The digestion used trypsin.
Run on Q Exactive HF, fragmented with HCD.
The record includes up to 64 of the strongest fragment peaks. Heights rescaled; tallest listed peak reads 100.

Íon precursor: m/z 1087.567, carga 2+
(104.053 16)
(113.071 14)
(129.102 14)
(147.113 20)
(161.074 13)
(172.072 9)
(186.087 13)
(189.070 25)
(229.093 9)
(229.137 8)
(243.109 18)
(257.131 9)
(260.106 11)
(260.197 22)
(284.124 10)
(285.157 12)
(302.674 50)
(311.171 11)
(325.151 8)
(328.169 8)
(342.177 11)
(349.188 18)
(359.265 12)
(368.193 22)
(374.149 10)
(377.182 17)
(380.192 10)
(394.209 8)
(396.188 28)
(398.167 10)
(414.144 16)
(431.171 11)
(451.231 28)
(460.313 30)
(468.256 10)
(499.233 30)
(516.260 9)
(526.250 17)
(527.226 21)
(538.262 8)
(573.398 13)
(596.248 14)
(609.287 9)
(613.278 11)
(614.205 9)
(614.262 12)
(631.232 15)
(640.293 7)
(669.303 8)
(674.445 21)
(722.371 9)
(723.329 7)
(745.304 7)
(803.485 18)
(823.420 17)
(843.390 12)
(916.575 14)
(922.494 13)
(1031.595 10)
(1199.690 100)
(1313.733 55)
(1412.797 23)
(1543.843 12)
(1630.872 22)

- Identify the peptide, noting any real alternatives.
  GMANGLSMVNPADIETLTVLK
How sure: 99%
Other possibilities: n/a

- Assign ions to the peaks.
  147.113 y1 | 260.197 y2 | 359.265 y3 | 460.313 y4 | 573.398 y5 | 674.445 y6 | 803.485 y7 | 916.575 y8 | 1031.595 y9 | 1199.690 y11 | 1313.733 y12 | 1412.797 y13 | 1543.843 y14 | 1630.872 y15 | 189.070 b2 | 260.106 b3 | 374.149 b4 | 431.171 b5 | 129.102 y1-H2O | 414.144 b5-NH3 | 526.250 b6-H2O | 527.226 b6-NH3 | 613.278 b7-H2O | 614.262 b7-NH3 | 745.304 b8-NH3 | 843.390 b9-H2O | 161.074 a2 | 172.072 internal NG | 186.087 internal AN | 243.109 internal ANG | 284.124 internal PAD | 285.157 internal NGL | 311.171 internal VNP | 398.167 internal NPAD | 104.053 imm(M)

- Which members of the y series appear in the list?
  y1, y2, y3, y4, y5, y6, y7, y8, y9, y11, y12, y13, y14 and y15.

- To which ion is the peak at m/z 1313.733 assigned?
  m/z 1313.733 = y12; the last 12 residues (NPADIETLTVLK), charge 1+.

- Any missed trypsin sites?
  None.

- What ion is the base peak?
  The m/z 1199.690 peak is y11, meaning the last 11 residues (PADIETLTVLK), charge 1+.